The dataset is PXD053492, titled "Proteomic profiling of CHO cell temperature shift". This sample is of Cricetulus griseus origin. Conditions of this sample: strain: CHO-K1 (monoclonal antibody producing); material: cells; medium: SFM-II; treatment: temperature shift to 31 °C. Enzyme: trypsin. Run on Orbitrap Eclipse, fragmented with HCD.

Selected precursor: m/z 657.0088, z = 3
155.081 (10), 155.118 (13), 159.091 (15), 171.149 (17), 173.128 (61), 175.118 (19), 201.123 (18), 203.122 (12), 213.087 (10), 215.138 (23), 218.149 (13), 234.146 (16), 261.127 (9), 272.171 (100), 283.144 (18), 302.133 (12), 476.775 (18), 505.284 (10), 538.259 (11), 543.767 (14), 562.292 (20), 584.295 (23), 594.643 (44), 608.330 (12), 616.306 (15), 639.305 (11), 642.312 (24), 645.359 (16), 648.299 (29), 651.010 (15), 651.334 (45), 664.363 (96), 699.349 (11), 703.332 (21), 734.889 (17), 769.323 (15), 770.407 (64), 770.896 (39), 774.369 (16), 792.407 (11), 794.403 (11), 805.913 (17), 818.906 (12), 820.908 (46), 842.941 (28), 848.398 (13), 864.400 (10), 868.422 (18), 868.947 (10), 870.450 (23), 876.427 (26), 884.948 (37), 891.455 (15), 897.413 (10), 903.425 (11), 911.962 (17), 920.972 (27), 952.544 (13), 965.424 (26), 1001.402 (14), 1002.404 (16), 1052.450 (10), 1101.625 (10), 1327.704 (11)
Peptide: KTEAPDPEVEALRAEVSK
How sure: 0.99
Next best: none
Mods: none
Calculated mass: 1968.0164 Da
Mass error: -6.0 ppm
Intensity explained: 28%
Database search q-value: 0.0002
Order not shown by the fragments: P5-D6, P7-E8, V9-E15
Interpreted peaks: 234.15 -> y2 | 302.13 -> int. TEA | 642.31 -> b6 | 651.01 -> prec-H2O+++ | 651.33 -> prec-NH3+++ | 664.36 -> y12++ | 770.41 -> y14++ | 805.91 -> y15++ | 818.91 -> b15++ | 870.45 -> y16++ | 911.96 -> b17++ | 920.97 -> y17++ | 1101.63 -> y10 | 1327.70 -> y12